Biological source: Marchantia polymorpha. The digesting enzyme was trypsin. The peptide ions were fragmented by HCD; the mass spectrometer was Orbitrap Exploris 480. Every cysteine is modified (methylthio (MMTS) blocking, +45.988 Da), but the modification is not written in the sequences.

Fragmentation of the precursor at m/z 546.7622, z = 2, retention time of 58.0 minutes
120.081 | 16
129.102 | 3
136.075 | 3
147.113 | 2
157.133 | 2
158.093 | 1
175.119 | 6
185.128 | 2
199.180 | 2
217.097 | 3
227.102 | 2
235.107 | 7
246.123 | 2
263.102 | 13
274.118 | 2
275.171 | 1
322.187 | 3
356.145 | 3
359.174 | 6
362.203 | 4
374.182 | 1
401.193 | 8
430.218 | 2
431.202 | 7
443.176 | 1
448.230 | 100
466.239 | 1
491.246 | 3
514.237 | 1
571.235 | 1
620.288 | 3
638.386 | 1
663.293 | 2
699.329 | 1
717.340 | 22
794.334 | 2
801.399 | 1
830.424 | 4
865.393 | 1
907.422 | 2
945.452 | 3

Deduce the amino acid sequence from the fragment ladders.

The precursor at m/z 546.7622, charge 2+, has a neutral mass of 1091.510 Da.

With water plus a proton (19.018) as the starting point, the y ladder from the C-terminus reads:
y1 147.113: +128.095 = K
y2 275.171: +128.058 = Q
y3 362.203: +87.032 = S
y4 491.246: +129.043 = E
y5 620.288: +129.042 = E
y6 717.340: +97.052 = P
y7 830.424: +113.084 = L/I
y8 945.452: +115.028 = D
Final y -> MH+: 147.07 = F

matched_peptide = FDLPEESQK; calculated_mass = 1091.514 Da. Note that the steps do not separate L from I.

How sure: almost certain
Fragment annotation:
y6	717.34
immonium F	120.08
b2	263.10
a2	235.11
y6^2+	359.17
y3	362.20
y7	830.42
y5	620.29
y4	491.25
y1-H2O	129.10
internal PEE	356.15
y8	945.45
y1	147.11
y4^2+	246.12
internal PEES	443.18
internal PEESQ	571.24
y6-H2O	699.33
y2	275.17